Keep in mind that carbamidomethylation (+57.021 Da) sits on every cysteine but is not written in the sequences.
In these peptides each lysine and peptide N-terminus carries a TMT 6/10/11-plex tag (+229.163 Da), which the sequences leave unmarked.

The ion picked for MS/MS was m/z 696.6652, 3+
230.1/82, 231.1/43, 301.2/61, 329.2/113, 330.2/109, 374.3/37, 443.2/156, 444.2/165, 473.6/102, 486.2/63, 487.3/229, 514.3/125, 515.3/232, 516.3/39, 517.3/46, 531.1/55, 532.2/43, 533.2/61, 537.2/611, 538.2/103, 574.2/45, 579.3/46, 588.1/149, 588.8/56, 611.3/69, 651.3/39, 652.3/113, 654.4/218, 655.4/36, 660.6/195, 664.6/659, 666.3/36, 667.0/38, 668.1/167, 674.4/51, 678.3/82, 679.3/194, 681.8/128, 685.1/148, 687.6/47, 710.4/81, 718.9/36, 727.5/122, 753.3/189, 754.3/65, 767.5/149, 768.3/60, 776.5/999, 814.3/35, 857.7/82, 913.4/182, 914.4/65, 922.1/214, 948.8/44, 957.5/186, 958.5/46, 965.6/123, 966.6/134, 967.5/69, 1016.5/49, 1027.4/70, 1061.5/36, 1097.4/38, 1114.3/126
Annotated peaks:
y3 374.3
a2 487.3
y8 2+ 514.3
b2 515.3
b2 M+1 516.3
y4 537.2
y4 M+1 538.2
b8-H2O 2+ 579.3
b8 2+ 588.1
b3-NH3 611.3
y5 652.3
b9 2+ 668.1
b10 2+ 718.9
b4 727.5
y6 753.3
y6 M+1 754.3
b11-H2O 2+ 767.5
b11 2+ 776.5
b5 814.3
b12 2+ 857.7
y7 913.4
y7 M+1 914.4
b13 2+ 922.1
b14 2+ or b6-NH3 957.5
y8 1027.4
b7 1061.5
y9-NH3 1097.4
y9 1114.3
Best hit: RELVSCSNCTDYQAR (99%)
Modified residues: only the fixed ones
Formula: C81[13C]4H139N26[15N]O30S2
Mass error: +0.5 ppm
Intensity explained: 55%
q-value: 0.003
Taxon: Mus musculus
Neutral mass: 2086.974 Da
Termini: one end was not made by the enzyme

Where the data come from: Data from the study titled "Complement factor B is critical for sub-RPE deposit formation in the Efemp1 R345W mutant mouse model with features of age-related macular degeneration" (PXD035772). Source organism: Mus musculus. Whole eyes minus lens; reduction, alkylation, ethanol-chloroform precipitation, trypsin digestion, TMT11 labelling, pooled, high-pH reversed-phase fractionation into 12 fractions, SPS-MS3 on Orbitrap Fusion Lumos. Protein cleavage by trypsin. The spectra come from Orbitrap Fusion Lumos, and fragmentation was by CID. Expect fragment mass errors of up to 0.5 m/z.